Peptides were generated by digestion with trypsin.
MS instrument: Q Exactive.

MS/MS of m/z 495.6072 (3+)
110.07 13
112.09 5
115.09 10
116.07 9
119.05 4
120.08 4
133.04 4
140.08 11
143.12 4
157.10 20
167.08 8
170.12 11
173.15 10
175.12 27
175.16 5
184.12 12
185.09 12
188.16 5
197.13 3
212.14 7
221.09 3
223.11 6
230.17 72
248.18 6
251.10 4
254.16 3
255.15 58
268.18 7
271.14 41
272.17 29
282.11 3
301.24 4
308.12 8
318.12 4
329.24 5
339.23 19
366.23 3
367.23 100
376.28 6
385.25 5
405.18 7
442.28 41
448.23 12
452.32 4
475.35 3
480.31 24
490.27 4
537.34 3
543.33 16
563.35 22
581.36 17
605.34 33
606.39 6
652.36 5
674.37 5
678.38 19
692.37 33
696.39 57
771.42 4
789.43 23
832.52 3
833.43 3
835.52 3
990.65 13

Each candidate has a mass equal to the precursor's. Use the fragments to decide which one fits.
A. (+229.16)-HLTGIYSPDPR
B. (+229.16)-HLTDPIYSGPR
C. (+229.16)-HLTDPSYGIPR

Choose C, (+229.16)-HLTDPSYGIPR. Series b and y, matched ions: 6 for A, 9 for B and 12 for C.

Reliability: 99%
Matched peaks: 367.23 b1, 230.17 intact tag, 255.15 y2-NH3, 696.39 b4, 442.28 y4, 692.37 y6, 605.34 y5, 272.17 y2, 175.12 y1, 480.31 b2, 789.43 y7, 563.35 b3-H2O, 157.10 int. PS-CO, 339.23 a1, 678.38 b4-H2O, 581.36 b3, 110.07 immonium H, 184.12 b1++, 185.09 int. PS, 167.08 int. PS-H2O, 308.12 int. SYG, 405.18 int. PSYG, 223.11 int. SY-CO, 112.09 immonium R-NH3, 385.25 y3, 674.37 y6-H2O, 251.10 int. SY, 452.32 a2, 771.42 y7-H2O, 254.16 y2-H2O, 221.09 int. YG